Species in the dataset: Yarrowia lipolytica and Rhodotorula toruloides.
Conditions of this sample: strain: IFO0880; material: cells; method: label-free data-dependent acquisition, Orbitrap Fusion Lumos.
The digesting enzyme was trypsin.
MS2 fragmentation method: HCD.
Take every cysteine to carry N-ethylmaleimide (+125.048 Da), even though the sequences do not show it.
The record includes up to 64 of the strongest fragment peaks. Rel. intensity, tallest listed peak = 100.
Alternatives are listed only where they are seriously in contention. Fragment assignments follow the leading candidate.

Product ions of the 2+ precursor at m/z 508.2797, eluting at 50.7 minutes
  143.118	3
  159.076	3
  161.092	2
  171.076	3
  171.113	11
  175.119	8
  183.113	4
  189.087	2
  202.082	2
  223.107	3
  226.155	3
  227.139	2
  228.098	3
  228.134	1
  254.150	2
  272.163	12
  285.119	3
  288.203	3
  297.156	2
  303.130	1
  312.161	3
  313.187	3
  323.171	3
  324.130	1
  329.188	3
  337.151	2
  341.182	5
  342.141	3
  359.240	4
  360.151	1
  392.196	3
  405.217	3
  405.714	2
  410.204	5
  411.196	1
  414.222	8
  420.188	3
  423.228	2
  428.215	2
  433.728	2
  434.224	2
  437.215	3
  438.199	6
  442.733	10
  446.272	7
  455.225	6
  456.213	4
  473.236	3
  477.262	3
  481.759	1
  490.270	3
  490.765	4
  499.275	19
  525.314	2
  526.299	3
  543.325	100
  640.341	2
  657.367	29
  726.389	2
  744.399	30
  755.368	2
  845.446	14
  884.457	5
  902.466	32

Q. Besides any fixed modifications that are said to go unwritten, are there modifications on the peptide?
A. No, none to report.

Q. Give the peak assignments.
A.
175.119 → y1
288.203 → y2
359.240 → y3
446.272 → y4
543.325 → y5
657.367 → y6
329.188 → y6(2+)
744.399 → y7
845.446 → y8
423.228 → y8(2+)
902.466 → y9
171.113 → b2
272.163 → b3
473.236 → b5
525.314 → y5-H2O
526.299 → y5-NH3
640.341 → y6-NH3
726.389 → y7-H2O
414.222 → y8-H2O(2+)
884.457 → y9-H2O
442.733 → y9-H2O(2+)
254.150 → b3-H2O
341.182 → b4-H2O
455.225 → b5-H2O
456.213 → b5-NH3
143.118 → a2
499.275 → parent-H2O(2+)
159.076 → internal GT
161.092 → internal TS-CO
171.076 → internal TS-H2O
189.087 → internal TS
202.082 → internal SN
285.119 → internal TSN-H2O
303.130 → internal TSN
360.151 → internal GTSN

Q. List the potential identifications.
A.
1. LGTSNPSALR (almost certain)

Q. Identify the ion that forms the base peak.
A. m/z 543.325 is y5: the last 5 residues (PSALR), charge 1+.

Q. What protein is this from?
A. RHTO0S01e14246g1_1 (RHTO0S_01e14246g, A0A061AEV6, Rhodotorula toruloides), residues 458 to 467 (other genes whose proteins hold it: 2).

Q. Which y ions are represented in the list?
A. y1, y2, y3, y4, y5, y6, y7, y8 and y9.